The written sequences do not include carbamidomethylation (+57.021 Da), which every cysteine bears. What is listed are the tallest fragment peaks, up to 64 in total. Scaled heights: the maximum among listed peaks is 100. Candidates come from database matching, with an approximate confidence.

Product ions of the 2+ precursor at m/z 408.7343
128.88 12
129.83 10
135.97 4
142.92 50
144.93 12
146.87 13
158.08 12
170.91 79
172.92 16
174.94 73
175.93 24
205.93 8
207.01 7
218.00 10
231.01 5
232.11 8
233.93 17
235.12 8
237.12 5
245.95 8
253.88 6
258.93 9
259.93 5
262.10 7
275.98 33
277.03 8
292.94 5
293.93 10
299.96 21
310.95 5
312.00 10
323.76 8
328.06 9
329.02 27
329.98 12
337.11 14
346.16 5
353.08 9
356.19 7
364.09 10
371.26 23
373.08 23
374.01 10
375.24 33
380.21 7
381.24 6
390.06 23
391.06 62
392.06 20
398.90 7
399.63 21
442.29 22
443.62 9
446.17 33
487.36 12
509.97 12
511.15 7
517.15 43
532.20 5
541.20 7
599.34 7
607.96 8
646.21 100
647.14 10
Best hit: AVEAAVTR (confident)
PTMs: none; Molecular formula: C34H61N11O12; Intensity explained: 50%; Bond coverage: 7 of 7; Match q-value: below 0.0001; Source protein: DnaA initiator-associating protein DiaA (diaA, P66818); Location: 128-135; Taxon: Escherichia coli; Order not fixed by the main ion series: none
Peaks accounted for: a2 (142.92) | b2 (170.91) | y1 (174.94) | y2-NH3 or y5++ (258.93) | y2 (275.98) | b3 (299.96) | y6++ (323.76) | b4-H2O (353.08) | y7++ (373.08) | y3 (375.24) | prec-H2O++ (399.63) | y4 (446.17) | y5 (517.15) | b6 (541.20) | y6 (646.21) | y6 iso1 (647.14)

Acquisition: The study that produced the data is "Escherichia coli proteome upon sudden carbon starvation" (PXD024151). The biological material was derived from Escherichia coli. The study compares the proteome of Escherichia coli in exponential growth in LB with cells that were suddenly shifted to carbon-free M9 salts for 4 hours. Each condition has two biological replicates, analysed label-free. Recorded for this sample: material: cells. The peptides come from proteins digested with trypsin. The instrument in this experiment was LTQ Orbitrap Elite; ions were fragmented by CID. Fragment masses are of low resolution, good to about 0.5 m/z.